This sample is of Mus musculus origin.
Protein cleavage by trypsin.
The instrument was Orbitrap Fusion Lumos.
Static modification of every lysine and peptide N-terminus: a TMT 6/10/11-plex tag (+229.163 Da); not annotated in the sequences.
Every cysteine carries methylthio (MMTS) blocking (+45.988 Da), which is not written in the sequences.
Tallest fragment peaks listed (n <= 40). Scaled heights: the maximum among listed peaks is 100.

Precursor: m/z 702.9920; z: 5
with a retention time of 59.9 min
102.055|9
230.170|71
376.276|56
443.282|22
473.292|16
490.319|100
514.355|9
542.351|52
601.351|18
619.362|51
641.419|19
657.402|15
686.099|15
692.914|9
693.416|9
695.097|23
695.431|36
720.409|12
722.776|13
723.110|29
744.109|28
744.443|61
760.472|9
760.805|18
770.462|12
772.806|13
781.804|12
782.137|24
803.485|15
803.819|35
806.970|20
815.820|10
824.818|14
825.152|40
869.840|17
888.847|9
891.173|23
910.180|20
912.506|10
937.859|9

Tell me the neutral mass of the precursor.
M = (m/z − 1.00728) × 5 = 3509.924 Da.

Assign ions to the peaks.
376.276 is y1+; 490.319 is y2+; 619.362 is y3+; 720.409 is y4+; 443.282 is b2+; 542.351 is b3+; 641.419 is b4+; 770.462 is b5+; 692.914 is b8++; 806.970 is b10++; 657.402 is b11+++; 695.097 is b12+++; 744.109 is b13+++; 781.804 is b14+++; 824.818 is b15+++; 473.292 is y2-NH3+; 601.351 is y3-H2O+; 514.355 is a3+; 102.055 is imm E; 230.170 is whole tag; 693.416 is b8++ 13C; 695.431 is b12+++ 13C; 744.443 is b13+++ 13C; 782.137 is b14+++ 13C; 825.152 is b15+++ 13C

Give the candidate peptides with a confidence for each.
VNVVEQEKIDKLM(ox)IEM(ox)DGTENK
Confidence in the match: very high
Runners-up: none

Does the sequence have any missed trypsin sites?
n = 2; after K8 and K11.